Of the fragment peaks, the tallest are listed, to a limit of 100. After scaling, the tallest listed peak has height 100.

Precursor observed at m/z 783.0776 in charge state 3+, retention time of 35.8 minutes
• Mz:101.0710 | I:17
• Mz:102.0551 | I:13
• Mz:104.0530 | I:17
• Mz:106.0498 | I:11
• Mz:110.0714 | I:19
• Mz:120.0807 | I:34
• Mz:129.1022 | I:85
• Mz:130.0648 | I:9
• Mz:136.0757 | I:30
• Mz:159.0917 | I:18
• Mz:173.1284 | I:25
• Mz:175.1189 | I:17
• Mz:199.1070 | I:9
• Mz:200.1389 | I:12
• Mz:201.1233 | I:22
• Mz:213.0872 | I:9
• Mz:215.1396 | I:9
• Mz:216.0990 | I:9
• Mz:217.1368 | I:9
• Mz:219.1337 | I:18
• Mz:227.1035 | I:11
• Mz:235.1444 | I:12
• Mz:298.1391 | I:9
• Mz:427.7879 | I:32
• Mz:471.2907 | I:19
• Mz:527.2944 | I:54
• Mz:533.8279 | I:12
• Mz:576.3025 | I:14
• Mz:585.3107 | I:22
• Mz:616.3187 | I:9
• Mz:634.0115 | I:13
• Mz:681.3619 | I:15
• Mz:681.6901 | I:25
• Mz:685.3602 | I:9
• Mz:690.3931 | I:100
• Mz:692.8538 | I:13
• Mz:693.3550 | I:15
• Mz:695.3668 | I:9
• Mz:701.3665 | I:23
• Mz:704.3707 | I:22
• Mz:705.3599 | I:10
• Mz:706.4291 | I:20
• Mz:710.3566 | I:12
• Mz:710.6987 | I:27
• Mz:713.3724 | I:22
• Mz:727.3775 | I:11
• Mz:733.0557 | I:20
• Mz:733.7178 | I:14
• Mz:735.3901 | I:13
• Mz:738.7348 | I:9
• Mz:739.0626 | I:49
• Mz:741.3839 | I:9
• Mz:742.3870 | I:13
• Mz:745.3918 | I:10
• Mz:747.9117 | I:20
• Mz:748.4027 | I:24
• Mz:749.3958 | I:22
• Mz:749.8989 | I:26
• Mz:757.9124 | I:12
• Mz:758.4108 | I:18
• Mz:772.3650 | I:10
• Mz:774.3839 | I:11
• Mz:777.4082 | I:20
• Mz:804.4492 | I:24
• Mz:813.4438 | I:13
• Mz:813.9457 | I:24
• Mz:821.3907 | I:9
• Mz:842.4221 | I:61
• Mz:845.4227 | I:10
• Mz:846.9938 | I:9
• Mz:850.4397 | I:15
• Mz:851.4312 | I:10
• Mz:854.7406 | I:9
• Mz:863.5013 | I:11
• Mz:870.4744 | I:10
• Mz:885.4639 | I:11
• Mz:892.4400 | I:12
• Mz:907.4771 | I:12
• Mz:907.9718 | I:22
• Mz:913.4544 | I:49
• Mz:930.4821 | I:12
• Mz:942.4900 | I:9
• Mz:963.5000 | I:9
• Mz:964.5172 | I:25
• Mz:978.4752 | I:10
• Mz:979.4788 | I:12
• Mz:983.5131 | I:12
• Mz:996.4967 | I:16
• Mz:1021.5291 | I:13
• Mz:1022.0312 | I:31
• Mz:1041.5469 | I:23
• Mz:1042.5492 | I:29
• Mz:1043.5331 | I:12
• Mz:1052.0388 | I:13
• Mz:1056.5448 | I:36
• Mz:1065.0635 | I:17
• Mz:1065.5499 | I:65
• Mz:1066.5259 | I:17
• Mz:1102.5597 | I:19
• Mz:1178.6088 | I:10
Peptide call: ARLADWEAKQSQLKGMLDSLS 0.99
Precursor error: +4.6 ppm
Share of listed intensity explained: 37%
Backbone bonds with an ion: 13 of 20
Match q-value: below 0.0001
Source protein: Valine--tRNA ligase (valS, B2UMS7)
Residues: 870-890
Residues the ladder does not order: A1-D5, S11-Q12, G15-M16, L17-D18
Assigned peaks: imm(Q) 101.0710 | imm(E) 102.0551 | imm(M) 104.0530 | y1 106.0498 | imm(W) 159.0917 | y2-H2O 201.1233 | y2 219.1337 | b5 527.2944 | b10-H2O++ 576.3025 | b10++ 585.3107 | b12++ 692.8538 | b12++ M+1 693.3550 | b6-H2O 695.3668 | b6 713.3724 | b13++ 749.3958 | b13++ M+1 749.8989 | parent-NH3+++ 777.4082 | b14-H2O++ 804.4492 | b14++ 813.4438 | b14++ M+1 813.9457 | b7 842.4221 | y8 850.4397 | a8 885.4639 | b16++ 907.4771 | b16++ M+1 907.9718 | b8 913.4544 | b18++ 1021.5291 | b9 1041.5469 | b9 M+1 1042.5492 | y19-NH3++ 1052.0388 | b19-NH3++ 1056.5448 | b19++ 1065.0635 | y11 1178.6088

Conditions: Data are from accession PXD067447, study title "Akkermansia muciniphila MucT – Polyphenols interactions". This sample is of Akkermansia muciniphila ATCC BAA-835 origin. The sample: strain: MucT (ATCC BAA-835); material: cells; medium: basal medium; treatment: vehicle control; time: 21 h. The proteins underwent trypsin digestion. Peptides were fragmented with HCD and the spectra were recorded on Orbitrap Exploris 480.